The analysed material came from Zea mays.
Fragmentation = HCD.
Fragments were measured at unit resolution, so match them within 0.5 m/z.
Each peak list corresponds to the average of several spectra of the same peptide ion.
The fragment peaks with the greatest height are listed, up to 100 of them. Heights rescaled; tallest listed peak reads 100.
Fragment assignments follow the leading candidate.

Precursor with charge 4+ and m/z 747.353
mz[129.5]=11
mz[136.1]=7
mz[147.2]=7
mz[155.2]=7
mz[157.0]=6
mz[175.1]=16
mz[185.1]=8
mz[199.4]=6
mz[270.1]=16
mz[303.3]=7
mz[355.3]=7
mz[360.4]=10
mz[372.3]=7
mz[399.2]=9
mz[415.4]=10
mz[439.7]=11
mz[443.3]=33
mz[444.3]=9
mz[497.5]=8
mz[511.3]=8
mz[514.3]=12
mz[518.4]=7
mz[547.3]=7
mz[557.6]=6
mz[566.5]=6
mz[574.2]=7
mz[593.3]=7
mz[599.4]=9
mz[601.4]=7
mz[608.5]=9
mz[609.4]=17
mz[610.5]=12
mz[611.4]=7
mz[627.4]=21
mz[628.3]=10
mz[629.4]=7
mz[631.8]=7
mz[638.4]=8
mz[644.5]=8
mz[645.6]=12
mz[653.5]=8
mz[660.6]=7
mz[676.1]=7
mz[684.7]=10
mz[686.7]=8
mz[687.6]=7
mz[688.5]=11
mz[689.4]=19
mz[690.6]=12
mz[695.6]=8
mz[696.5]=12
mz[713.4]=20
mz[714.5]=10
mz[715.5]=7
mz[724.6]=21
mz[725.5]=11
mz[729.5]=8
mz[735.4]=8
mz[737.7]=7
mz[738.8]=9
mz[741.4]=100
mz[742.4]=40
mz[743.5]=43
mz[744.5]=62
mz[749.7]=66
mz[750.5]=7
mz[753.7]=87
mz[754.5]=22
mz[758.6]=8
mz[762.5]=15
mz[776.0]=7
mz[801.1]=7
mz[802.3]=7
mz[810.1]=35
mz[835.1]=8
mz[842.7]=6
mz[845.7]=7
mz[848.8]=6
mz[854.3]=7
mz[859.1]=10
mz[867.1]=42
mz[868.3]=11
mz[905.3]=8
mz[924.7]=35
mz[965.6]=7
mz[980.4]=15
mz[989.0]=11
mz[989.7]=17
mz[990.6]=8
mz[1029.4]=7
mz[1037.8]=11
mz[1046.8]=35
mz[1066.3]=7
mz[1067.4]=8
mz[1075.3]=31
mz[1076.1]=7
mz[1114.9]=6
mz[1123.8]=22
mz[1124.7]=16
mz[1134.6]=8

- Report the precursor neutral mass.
  2985.383 Da [(m/z − 1.00728) × 4].

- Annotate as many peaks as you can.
  y1: 175.1
b3: 372.3
b4: 443.3
b4 isotope: 444.3
y4: 518.4
b6-H2O: 609.4
b6: 627.4
b6 isotope: 628.3
y12^2+: 689.4
a7: 713.4
b7 or b14^2+: 741.4
y6: 744.5
y21^3+: 749.7
y14^2+: 753.7
y15^2+: 810.1
y16^2+: 867.1
y17^2+: 924.7
y18^2+: 989.0
y19^2+: 1046.8
y20^2+: 1075.3
y21^2+: 1123.8

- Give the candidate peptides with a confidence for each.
  RQSAPSNPGDEDNLGASAFGRDPETLER
Match probability: 0.99